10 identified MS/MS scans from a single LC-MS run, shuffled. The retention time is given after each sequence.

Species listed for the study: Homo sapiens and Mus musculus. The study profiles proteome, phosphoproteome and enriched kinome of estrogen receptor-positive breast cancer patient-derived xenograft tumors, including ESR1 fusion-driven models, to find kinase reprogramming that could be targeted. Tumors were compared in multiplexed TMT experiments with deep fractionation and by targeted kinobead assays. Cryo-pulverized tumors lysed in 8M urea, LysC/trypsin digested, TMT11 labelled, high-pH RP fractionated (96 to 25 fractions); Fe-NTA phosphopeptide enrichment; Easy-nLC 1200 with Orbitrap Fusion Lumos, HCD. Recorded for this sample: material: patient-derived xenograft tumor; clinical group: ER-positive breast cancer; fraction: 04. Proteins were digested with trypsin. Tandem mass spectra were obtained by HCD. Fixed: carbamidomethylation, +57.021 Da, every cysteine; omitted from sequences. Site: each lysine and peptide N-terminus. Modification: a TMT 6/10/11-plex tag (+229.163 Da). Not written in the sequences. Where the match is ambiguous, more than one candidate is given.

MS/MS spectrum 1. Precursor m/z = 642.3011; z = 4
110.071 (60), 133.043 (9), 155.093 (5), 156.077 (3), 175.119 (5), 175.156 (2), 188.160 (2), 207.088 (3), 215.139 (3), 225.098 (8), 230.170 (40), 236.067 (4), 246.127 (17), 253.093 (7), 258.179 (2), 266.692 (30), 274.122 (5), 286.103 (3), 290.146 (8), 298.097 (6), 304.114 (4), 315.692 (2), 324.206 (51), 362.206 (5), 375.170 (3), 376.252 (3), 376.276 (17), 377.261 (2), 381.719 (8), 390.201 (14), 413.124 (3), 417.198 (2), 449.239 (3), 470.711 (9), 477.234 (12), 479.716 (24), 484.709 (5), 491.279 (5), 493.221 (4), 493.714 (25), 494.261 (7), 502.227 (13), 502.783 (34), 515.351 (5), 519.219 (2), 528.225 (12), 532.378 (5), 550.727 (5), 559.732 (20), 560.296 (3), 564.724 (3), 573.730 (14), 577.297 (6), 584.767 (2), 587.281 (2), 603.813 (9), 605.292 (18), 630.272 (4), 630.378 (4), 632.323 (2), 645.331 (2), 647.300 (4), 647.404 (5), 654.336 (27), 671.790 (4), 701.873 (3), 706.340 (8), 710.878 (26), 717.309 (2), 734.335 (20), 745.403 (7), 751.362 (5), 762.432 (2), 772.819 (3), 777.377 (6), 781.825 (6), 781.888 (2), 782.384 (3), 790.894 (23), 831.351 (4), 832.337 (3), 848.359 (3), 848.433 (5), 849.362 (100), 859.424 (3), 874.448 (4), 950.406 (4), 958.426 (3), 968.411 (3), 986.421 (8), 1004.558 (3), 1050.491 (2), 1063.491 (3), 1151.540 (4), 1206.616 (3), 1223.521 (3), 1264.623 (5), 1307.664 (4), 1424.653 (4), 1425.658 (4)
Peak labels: y1 at 376.276, y2 at 532.378, y2^2 at 266.692, y3 at 647.404, y3^2 at 324.206, y4 at 762.432, y4^2 at 381.719, y6 at 1004.558, y6^2 at 502.783, y7^2 at 560.296, y8 at 1206.616, y8^2 at 603.813, y9 at 1307.664, y9^2 at 654.336, y10^2 at 710.878, y11^2 at 790.894, y12^2 at 859.424, b1 at 390.201, b2 at 477.234, b3 at 605.292, b4 at 734.335, b5 at 849.362, b6 at 986.421, b6^2 at 493.714, b7^2 at 573.730, b8^2 at 630.272, b11^2 at 781.825, y2-NH3 at 515.351, y2-NH3^2 at 258.179, y3-NH3 at 630.378, y3-NH3^2 at 315.692, y4-NH3 at 745.403, y5-NH3 at 874.448, y9-H2O^2 at 645.331, y10-H2O^2 at 701.873, y11-H2O^2 at 781.888, y11-NH3^2 at 782.384, b3-H2O at 587.281, b4-NH3 at 717.309, b5-H2O at 831.351, b5-NH3 at 832.337, b6-H2O at 968.411, b6-H2O^2 at 484.709, b7-H2O^2 at 564.724, b9-H2O^2 at 671.790, b11-H2O^2 at 772.819, a1 at 362.206, a2 at 449.239, a3 at 577.297, a4 at 706.340, a6 at 958.426, int LT at 215.139, int DH-CO at 225.098, int CL-CO at 246.127, int DH at 253.093, int CL at 274.122, int TSD-H2O at 286.103, int HC at 298.097, int TSD at 304.114, int CLT at 375.170, int DHC at 413.124, int LTSD at 417.198, H immonium at 110.071, C(cam) immonium at 133.043, intact tag at 230.170
Interpretation: CSQEDHCLTSDLEDDRK (99%)
RT (min): 39.9

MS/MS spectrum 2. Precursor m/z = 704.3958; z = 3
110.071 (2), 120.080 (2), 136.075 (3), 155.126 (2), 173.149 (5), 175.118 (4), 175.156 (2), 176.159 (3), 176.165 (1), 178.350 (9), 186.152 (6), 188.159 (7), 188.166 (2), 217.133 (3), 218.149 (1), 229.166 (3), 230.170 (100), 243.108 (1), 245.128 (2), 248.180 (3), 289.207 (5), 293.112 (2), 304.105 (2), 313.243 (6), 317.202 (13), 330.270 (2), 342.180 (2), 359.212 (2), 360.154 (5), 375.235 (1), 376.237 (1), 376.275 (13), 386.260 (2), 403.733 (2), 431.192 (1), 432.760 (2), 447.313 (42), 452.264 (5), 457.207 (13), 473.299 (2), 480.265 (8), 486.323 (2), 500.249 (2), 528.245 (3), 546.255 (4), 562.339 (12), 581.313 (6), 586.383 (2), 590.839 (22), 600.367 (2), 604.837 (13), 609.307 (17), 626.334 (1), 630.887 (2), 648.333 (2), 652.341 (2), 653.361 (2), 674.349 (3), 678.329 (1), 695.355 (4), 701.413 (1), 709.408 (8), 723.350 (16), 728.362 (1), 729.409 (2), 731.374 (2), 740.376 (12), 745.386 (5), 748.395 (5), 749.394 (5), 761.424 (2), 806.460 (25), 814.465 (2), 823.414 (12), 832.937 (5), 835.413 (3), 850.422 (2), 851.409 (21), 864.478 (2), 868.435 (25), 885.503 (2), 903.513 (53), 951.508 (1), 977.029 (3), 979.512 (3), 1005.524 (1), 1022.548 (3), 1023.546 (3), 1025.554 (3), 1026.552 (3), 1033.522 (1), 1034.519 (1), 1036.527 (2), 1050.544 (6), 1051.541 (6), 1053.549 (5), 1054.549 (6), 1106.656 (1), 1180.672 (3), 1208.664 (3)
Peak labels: y1 at 376.275, y2 at 447.313, y3 at 562.339, y4 at 709.408, y5 at 806.460, y5^2 at 403.733, y6 at 903.513, y6^2 at 452.264, y7^2 at 630.887, b1 at 317.202, b2 at 480.265, b3 at 609.307, b4 at 723.350, b5 at 851.409, b6 at 1208.664, b6^2 at 604.837, b7^2 at 653.361, b10^2 at 832.937, y6-H2O at 885.503, a1 at 289.207, a3 at 581.313, a4 at 695.355, a5 at 823.414, a6 at 1180.672, int PF-CO at 217.133, int NQ at 243.108, int PF at 245.128, int YE at 293.112, int PPF at 342.180, int PFD at 360.154, int PFDA at 431.192, int PPFD at 457.207, int QK at 486.323, int PPFDA at 528.245, int NQK at 600.367, int ENQK at 729.409, F immonium at 120.080, Y immonium at 136.075, intact tag at 230.170
Interpretation: SYENQKPPFDAK (99%)
RT (min): 46.5

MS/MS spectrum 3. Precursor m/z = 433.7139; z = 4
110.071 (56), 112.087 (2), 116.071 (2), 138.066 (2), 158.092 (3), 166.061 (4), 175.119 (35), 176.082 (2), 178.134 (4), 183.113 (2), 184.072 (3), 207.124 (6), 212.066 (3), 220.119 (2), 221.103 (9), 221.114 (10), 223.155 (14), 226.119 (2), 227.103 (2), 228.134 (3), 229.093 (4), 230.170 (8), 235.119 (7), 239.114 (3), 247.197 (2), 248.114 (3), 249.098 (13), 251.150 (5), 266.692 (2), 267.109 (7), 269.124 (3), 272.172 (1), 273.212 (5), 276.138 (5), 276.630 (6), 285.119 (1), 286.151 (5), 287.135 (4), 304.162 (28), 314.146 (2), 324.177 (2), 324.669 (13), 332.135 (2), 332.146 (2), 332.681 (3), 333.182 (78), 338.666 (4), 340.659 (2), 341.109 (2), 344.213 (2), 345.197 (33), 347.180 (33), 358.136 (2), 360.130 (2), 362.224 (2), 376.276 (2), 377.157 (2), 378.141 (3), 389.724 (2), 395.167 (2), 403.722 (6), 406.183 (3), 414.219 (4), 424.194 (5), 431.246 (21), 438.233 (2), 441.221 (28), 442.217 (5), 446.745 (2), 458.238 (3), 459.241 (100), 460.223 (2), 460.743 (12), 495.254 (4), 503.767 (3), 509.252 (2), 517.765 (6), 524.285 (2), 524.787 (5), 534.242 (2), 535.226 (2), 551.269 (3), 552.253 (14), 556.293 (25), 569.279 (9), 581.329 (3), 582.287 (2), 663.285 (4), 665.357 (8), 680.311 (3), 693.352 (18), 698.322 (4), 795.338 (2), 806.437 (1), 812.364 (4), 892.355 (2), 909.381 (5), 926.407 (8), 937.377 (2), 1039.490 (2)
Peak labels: y1 at 175.119, y2 at 304.162, y3 at 441.221, y3^2 at 221.114, y4 at 569.279, y5 at 698.322, y6 at 812.364, y7 at 926.407, y8 at 1039.490, b1 at 345.197, b2 at 459.241, b3 at 556.293, b4 at 693.352, b4^2 at 347.180, b5 at 806.437, b5^2 at 403.722, b6^2 at 460.743, b7^2 at 517.765, b8^2 at 582.287, y1-NH3 at 158.092, y2-H2O at 286.151, y2-NH3 at 287.135, y3-NH3 at 424.194, y4-H2O at 551.269, y4-NH3 at 552.253, y4-H2O^2 at 276.138, y4-NH3^2 at 276.630, y5-H2O at 680.311, y5-H2O^2 at 340.659, y6-NH3 at 795.338, y7-NH3 at 909.381, b2-NH3 at 442.217, b4-NH3^2 at 338.666, b7-NH3^2 at 509.252, a2 at 431.246, a4 at 665.357, int PH-CO at 207.124, int HI-CO at 223.155, int IN at 228.134, int NN at 229.093, int PH at 235.119, int HE-CO at 239.114, int HE-H2O at 249.098, int HI at 251.150, int HE at 267.109, int NNE at 358.136, int EQH-H2O at 377.157, int EQH at 395.167, H immonium at 110.071, R-NH3 immonium at 112.087, intact tag at 230.170
Interpretation: DNPHINNEQHER (99%)
RT (min): 21.2

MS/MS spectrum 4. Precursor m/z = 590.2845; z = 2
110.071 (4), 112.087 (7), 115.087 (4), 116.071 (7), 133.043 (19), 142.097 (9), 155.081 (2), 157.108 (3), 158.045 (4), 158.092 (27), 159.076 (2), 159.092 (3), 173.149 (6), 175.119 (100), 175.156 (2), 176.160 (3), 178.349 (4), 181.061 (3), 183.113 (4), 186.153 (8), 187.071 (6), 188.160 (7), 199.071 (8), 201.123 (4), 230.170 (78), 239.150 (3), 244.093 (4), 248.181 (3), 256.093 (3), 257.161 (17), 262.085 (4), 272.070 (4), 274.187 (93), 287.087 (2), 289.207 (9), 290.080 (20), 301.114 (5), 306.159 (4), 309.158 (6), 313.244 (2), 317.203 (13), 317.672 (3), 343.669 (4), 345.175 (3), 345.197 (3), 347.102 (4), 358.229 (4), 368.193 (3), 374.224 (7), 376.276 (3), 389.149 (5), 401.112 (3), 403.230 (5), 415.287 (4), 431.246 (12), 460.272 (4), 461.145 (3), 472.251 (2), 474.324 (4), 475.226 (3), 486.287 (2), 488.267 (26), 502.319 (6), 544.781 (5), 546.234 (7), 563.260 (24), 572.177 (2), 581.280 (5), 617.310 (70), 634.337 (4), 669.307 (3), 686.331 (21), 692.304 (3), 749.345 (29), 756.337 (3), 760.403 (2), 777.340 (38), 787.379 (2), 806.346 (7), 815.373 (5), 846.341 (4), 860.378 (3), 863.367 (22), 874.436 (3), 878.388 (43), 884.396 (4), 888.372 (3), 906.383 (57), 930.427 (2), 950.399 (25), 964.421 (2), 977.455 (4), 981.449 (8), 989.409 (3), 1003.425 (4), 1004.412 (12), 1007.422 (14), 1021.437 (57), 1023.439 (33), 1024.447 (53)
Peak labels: y1 at 175.119, y2 at 274.187, y3 at 403.230, y4 at 563.260, y5 at 692.304, y7 at 806.346, y8 at 863.367, b1 at 317.203, b2 at 374.224, b3 at 431.246, b4 at 488.267, b5 at 617.310, b6 at 777.340, b7 at 906.383, y1-H2O at 157.108, y1-NH3 at 158.092, y2-NH3 at 257.161, y4-NH3 at 546.234, y8-NH3 at 846.341, b7-H2O at 888.372, a1 at 289.207, a4 at 460.272, a6 at 749.345, a7 at 878.388, prec-H2O^2 at 581.280, int GE-CO at 159.076, int GE at 187.071, int GGE at 244.093, int EC-CO at 262.085, int EC-H2O at 272.070, int EC at 290.080, int GGGE at 301.114, int GEC at 347.102, int CEV at 389.149, R-NH3 immonium at 112.087, C(cam) immonium at 133.043, intact tag at 230.170
Interpretation: SGGGECEVR (99%)
RT (min): 22.3

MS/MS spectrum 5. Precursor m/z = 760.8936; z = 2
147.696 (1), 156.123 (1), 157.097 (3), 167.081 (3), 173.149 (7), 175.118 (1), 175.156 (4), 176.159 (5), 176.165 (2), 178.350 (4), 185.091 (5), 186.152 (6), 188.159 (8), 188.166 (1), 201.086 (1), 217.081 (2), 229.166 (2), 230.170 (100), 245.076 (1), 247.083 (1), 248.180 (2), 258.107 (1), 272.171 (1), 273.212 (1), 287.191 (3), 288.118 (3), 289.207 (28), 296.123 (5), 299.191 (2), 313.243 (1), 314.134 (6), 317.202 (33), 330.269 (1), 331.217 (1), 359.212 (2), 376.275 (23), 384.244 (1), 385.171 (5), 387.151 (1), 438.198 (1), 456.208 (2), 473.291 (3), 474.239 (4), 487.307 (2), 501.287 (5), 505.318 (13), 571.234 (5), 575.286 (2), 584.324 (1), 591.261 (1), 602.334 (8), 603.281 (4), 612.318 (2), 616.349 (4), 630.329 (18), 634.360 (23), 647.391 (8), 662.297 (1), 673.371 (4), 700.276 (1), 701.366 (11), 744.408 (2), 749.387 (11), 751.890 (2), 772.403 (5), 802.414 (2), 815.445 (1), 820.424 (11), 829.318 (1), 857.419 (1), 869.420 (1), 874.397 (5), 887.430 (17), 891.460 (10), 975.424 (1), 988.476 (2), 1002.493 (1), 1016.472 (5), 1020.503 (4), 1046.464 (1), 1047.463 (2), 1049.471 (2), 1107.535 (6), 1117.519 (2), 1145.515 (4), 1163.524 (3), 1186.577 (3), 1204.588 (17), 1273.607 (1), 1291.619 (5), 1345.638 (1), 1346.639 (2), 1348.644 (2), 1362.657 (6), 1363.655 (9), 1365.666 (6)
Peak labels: y1 at 376.275, y2 at 505.318, y3 at 634.360, y4 at 749.387, y5 at 820.424, y6 at 891.460, y7 at 1020.503, y8 at 1107.535, y9 at 1204.588, b1 at 317.202, b3 at 501.287, b4 at 630.329, b5 at 701.366, b6 at 772.403, b7 at 887.430, b8 at 1016.472, b9 at 1145.515, y2-H2O at 487.307, y3-H2O at 616.349, y5-H2O at 802.414, y7-H2O at 1002.493, y9-H2O at 1186.577, b4-H2O at 612.318, b7-H2O at 869.420, a1 at 289.207, a3 at 473.291, a4 at 602.334, a5 at 673.371, a6 at 744.408, a8 at 988.476, a9 at 1117.519, prec-H2O^2 at 751.890, int PS-CO at 157.097, int PS-H2O at 167.081, int PS at 185.091, int EA at 201.086, int SE at 217.081, int DE at 245.076, int AAD at 258.107, int SEA at 288.118, int PSE-H2O at 296.123, int PSE at 314.134, int PSEA at 385.171, int EAAD at 387.151, int PSEAA at 456.208, int PSEAAD at 571.234, intact tag at 230.170
Interpretation: SPSEAADEEK (99%)
RT (min): 30.9

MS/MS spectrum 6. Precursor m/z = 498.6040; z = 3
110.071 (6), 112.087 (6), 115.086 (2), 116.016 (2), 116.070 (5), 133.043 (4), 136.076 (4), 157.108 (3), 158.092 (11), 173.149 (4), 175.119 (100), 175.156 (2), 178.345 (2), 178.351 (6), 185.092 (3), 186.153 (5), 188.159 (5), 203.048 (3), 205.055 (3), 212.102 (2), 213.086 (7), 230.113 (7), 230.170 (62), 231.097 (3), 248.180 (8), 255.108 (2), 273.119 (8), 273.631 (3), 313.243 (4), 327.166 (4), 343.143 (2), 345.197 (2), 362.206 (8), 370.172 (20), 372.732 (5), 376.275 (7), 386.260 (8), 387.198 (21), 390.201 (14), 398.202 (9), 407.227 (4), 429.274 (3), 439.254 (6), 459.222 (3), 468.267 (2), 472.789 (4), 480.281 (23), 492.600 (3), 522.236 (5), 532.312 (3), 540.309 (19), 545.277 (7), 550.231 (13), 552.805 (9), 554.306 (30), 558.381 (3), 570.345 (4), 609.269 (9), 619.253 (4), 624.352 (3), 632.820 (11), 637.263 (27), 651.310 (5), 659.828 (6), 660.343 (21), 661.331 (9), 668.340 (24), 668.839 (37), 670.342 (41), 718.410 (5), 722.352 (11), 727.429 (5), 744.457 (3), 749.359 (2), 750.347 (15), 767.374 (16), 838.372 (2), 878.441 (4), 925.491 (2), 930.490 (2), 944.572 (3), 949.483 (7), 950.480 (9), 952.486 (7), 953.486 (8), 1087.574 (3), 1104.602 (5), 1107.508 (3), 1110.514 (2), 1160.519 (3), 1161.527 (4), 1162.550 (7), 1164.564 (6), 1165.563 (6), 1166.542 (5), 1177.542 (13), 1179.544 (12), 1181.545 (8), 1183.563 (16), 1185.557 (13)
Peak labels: y1 at 175.119, y3 at 387.198, y4 at 744.457, y4^2 at 372.732, y5^2 at 429.274, y6 at 944.572, y6^2 at 472.789, y7 at 1104.602, y7^2 at 552.805, b1 at 390.201, b2 at 550.231, b3 at 637.263, b4 at 750.347, b5^2 at 554.306, b7^2 at 660.343, y1-H2O at 157.108, y1-NH3 at 158.092, y2-NH3 at 273.119, y3-NH3 at 370.172, y4-NH3 at 727.429, y7-NH3 at 1087.574, b3-H2O at 619.253, a1 at 362.206, a2 at 522.236, a3 at 609.269, a4 at 722.352, prec-H2O^3 at 492.600, int SIK at 558.381, int KPD at 570.345, int CSIK at 718.410, R-NH3 immonium at 112.087, C(cam) immonium at 133.043, intact tag at 230.170
Interpretation: CCSIKPDR (99%)
RT (min): 30.3

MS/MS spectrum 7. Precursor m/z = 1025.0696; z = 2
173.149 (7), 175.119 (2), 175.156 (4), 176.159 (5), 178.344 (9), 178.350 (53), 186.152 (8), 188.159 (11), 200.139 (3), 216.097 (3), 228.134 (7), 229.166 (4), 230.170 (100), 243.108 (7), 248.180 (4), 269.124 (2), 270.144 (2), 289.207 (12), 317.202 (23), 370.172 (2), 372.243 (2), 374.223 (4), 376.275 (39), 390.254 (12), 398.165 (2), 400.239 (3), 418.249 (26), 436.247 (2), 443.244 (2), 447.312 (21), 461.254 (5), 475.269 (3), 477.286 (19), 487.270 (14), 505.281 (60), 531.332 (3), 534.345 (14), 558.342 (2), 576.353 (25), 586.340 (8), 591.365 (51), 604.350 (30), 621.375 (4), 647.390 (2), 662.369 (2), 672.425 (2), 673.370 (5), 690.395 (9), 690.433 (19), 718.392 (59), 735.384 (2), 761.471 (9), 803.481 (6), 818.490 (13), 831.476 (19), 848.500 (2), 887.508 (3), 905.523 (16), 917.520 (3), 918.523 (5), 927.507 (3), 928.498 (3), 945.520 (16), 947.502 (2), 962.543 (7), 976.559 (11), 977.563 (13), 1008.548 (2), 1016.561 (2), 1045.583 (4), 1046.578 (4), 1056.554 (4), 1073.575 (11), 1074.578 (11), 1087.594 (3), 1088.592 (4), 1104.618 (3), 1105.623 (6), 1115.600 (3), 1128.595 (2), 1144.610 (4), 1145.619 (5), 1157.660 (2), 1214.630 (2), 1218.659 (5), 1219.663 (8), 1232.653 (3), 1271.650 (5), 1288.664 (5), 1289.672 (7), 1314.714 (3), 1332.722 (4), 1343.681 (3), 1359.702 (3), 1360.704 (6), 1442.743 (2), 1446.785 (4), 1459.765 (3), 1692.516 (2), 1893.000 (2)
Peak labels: y1 at 376.275, y2 at 447.312, y3 at 534.345, y4 at 591.365, y5 at 690.433, y6 at 761.471, y7 at 818.490, y8 at 905.523, y9 at 976.559, y10 at 1104.618, y11 at 1218.659, b1 at 317.202, b2 at 418.249, b3 at 505.281, b4 at 604.350, b5 at 718.392, b6 at 831.476, b7 at 945.520, b8 at 1073.575, b9 at 1144.610, b11 at 1288.664, b12 at 1359.702, y5-H2O at 672.425, y8-H2O at 887.508, y10-NH3 at 1087.594, y12-NH3 at 1314.714, b2-H2O at 400.239, b3-H2O at 487.270, b4-H2O at 586.340, b7-H2O at 927.507, b7-NH3 at 928.498, b8-NH3 at 1056.554, b11-NH3 at 1271.650, a1 at 289.207, a2 at 390.254, a3 at 477.286, a4 at 576.353, a5 at 690.395, a6 at 803.481, a7 at 917.520, a8 at 1045.583, prec-NH3^2 at 1016.561, int NL-CO at 200.139, int ASG at 216.097, int NL at 228.134, int NQ at 243.108, intact tag at 230.170, y9+i at 977.563, a8+i at 1046.578, b8+i at 1074.578, y10-NH3+i at 1088.592, b9+i at 1145.619, b11+i at 1289.672
Interpretation: STSVNLNQASGAVGSAK (99%)
RT (min): 48.3

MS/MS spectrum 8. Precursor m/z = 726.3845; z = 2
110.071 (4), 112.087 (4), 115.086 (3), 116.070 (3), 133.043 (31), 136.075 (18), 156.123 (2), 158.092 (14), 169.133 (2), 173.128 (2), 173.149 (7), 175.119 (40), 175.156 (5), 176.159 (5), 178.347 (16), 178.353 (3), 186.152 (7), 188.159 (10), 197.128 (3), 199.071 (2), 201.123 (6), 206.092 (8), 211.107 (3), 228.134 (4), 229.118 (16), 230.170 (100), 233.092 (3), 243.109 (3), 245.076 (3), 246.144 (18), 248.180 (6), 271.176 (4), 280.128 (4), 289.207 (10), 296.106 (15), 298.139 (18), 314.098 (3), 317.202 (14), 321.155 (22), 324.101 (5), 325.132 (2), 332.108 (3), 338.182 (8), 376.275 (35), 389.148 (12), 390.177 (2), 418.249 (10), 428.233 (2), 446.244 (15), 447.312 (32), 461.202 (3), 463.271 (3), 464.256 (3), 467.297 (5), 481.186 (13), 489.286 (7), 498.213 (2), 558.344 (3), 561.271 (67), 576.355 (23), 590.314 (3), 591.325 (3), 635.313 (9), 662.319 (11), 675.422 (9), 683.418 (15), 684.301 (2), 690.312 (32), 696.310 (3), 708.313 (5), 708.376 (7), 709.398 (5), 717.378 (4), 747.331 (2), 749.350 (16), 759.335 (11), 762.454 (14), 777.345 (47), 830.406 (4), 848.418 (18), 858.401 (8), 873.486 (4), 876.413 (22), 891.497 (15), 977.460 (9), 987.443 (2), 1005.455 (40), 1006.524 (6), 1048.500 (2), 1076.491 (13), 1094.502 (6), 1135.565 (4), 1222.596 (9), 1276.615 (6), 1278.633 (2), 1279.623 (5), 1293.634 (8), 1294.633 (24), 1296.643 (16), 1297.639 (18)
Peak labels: y1 at 376.275, y2 at 447.312, y3 at 576.355, y4 at 675.422, y5 at 762.454, y6 at 891.497, y7 at 1006.524, y8 at 1135.565, b1 at 317.202, b2 at 446.244, b3 at 561.271, b4 at 690.312, b5 at 777.345, b6 at 876.413, b7 at 1005.455, b8 at 1076.491, y3-H2O at 558.344, y6-H2O at 873.486, b2-H2O at 428.233, b5-H2O at 759.335, b6-H2O at 858.401, b7-H2O at 987.443, a1 at 289.207, a2 at 418.249, a4 at 662.319, a5 at 749.350, a6 at 848.418, a7 at 977.460, a8 at 1048.500, prec-H2O^2 at 717.378, int DES-H2O at 314.098, int DES at 332.108, intact tag at 230.170
Interpretation: SEDESVEAK (99%)
RT (min): 32.0

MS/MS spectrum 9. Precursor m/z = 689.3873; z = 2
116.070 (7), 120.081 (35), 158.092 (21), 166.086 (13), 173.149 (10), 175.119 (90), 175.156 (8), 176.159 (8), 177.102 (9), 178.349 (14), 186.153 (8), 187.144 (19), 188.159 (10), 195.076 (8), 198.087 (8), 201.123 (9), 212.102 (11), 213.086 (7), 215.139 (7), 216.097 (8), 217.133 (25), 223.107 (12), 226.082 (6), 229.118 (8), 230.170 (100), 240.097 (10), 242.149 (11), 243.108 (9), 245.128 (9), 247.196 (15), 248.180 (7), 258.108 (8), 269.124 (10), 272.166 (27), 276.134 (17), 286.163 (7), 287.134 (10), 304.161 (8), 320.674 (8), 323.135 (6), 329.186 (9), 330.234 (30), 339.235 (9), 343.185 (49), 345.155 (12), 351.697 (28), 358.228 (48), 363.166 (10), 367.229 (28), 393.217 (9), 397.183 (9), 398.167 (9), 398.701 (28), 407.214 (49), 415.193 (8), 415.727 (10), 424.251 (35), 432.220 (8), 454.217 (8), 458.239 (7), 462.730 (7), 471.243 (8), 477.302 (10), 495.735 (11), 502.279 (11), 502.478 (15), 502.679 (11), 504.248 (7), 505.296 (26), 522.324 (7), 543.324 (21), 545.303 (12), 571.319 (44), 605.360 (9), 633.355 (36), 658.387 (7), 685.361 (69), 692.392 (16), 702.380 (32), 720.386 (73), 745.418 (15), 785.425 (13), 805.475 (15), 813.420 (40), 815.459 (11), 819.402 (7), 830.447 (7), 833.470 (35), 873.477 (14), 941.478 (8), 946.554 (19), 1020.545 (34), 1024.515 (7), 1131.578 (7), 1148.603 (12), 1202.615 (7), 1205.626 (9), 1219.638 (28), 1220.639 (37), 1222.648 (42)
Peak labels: y1 at 175.119, y2 at 304.161, y3 at 432.220, y4 at 545.303, y5 at 658.387, y6 at 745.418, y7 at 873.477, y8 at 1020.545, b1 at 358.228, b2 at 505.296, b3 at 633.355, b4 at 720.386, b5 at 833.470, b6 at 946.554, y1-NH3 at 158.092, y2-NH3 at 287.134, y3-NH3 at 415.193, b4-H2O at 702.380, b5-H2O at 815.459, a1 at 330.234, a2 at 477.302, a3 at 605.360, a4 at 692.392, a5 at 805.475, int FQS-H2O at 345.155, int FQS at 363.166, F immonium at 120.081, intact tag at 230.170
Interpretation: QFQSILQER (99%)
RT (min): 56.7

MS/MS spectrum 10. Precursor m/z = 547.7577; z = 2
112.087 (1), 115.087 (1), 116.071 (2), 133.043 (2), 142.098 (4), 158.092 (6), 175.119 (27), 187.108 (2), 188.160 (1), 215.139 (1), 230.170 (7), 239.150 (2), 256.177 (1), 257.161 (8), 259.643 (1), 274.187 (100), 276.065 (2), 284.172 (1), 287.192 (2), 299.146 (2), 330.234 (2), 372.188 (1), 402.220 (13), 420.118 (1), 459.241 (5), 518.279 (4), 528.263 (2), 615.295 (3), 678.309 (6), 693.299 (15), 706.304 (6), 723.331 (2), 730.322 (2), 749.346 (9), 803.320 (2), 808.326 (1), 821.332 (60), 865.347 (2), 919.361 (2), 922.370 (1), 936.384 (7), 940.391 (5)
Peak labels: y1 at 175.119, y2 at 274.187, y6 at 693.299, y7 at 808.326, b1 at 287.192, b2 at 402.220, b3 at 459.241, b5 at 706.304, b6 at 821.332, y1-NH3 at 158.092, y2-H2O at 256.177, y2-NH3 at 257.161, y3-NH3 at 372.188, b4-H2O at 528.263, b6-H2O at 803.320, a5 at 678.309, int CD at 276.065, int DGSC at 420.118, R-NH3 immonium at 112.087, C(cam) immonium at 133.043, intact tag at 230.170
Interpretation: GDGSCDVR (99%)
RT (min): 21.6